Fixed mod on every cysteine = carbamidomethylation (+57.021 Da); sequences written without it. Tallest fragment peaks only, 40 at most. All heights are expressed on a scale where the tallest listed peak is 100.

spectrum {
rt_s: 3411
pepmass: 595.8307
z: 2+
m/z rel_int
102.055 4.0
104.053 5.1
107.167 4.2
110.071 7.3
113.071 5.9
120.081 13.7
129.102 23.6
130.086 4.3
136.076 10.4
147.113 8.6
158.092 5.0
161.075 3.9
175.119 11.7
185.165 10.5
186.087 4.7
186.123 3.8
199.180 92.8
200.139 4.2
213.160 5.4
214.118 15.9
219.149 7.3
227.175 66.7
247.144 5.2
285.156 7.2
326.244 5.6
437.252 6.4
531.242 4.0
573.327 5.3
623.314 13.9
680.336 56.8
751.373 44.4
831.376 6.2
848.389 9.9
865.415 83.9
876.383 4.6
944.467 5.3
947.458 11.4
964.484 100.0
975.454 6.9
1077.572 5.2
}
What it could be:
1. LIVNAGGEYVR (0.99)
PTMs: none
Calculated monoisotopic mass: 1189.6455 Da
Share of listed intensity explained: 82%
Protein match: 4-hydroxy-3-methylbut-2-en-1-yl diphosphate synthase (flavodoxin) (ispG, A0AB37MHH6)
Position in protein: 49-59
Order taken from the database: G7-E8, Y9-V10
Interpreted peaks: imm E = 102.055 | imm Y = 136.076 | y1-NH3 = 158.092 | y1 = 175.119 | IV-CO internal = 185.165 | NA internal = 186.087 | VN-CO internal = 186.123 | a2 = 199.180 | IV internal = 213.160 | VN internal = 214.118 | b2 = 227.175 | VNA internal = 285.156 | b3 = 326.244 | y3 = 437.252 | y5 = 623.314 | y6 = 680.336 | y7 = 751.373 | y8-NH3 = 848.389 | y8 = 865.415 | y9-NH3 = 947.458 | y9 = 964.484 | y10 = 1077.572

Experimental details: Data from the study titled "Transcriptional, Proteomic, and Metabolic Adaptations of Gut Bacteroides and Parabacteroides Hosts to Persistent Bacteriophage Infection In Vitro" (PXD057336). Proteolysis was carried out with trypsin. Fragmentation: HCD; instrument: Orbitrap Exploris 480.